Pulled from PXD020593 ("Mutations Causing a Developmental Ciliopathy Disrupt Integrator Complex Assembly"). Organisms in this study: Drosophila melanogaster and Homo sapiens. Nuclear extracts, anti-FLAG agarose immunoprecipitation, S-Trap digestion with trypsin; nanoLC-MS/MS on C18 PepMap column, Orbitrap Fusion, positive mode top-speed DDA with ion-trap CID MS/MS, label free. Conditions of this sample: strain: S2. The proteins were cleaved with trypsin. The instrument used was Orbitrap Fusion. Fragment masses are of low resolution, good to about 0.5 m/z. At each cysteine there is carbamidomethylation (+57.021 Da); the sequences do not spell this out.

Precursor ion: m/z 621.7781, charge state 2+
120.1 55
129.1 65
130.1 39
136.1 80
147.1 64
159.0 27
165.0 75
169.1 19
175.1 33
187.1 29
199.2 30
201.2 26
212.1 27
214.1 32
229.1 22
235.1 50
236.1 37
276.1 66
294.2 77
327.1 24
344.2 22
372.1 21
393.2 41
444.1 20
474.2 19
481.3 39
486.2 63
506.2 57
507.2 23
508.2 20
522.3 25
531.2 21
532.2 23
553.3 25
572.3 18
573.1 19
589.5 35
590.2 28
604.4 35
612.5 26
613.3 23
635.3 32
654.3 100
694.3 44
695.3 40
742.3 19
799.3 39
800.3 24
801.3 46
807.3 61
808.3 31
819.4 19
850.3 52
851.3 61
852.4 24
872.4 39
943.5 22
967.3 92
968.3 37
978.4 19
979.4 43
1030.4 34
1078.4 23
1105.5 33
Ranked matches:
  M[Oxidation]QCGDLEVFK (secure, 99%)
Modifications: oxidation on M1; Formula: C52H83N13O18S2; Theoretical neutral mass: 1241.5420 Da; Precursor error: -0.3 ppm; Intensity explained: 29%; Backbone bonds with an ion: 7 of 9; Taxon: Drosophila melanogaster; Precursor neutral mass: 1241.542 Da; Order not shown by the fragments: M1-Q2, G4-D5
Peak annotations:
129.1 y1-18
147.1 y1
276.1 b2
294.2 y2
393.2 y3
522.3 y4
590.2 b5-18
635.3 y5
807.3 y7
808.3 y7 iso1
850.3 b7
967.3 y8
968.3 y8 iso1
1078.4 b9-18